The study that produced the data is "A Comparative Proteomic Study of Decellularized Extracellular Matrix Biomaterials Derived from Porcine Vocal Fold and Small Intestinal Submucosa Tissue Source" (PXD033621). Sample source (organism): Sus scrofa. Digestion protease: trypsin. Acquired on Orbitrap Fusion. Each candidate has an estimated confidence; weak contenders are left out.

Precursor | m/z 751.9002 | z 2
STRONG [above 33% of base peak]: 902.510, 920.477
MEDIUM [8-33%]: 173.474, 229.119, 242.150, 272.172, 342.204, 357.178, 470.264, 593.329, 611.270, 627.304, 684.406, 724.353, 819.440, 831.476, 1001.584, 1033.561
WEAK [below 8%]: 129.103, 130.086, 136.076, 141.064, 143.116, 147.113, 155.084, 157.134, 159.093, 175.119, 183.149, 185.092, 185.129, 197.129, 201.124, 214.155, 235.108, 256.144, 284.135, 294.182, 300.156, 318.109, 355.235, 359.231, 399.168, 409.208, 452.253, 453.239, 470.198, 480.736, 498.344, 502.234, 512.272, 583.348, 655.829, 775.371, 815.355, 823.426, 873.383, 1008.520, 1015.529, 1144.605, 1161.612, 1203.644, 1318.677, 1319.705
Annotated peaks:
ion	m/z
y8	902.510
y7	831.476
y6	684.406
y10-H2O^2	593.329
y2	272.172
y9	1001.584
a2	157.134
y1	175.119
y11	1318.677
y10	1203.644
b3	300.156
b2	185.129
b4	502.234
y4	498.344
imm W	159.093
Leading candidate: AIDW[+15.9949]VAFGEIIPR - 90%
Modified residues: oxidation on W4
Calculated monoisotopic mass: 1501.7929 Da
Error: -4.7 ppm
Bonds covered: 9 of 12
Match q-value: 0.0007
Observed mass: 1501.786 Da
Order not shown by the fragments: A1-I2, G8-E9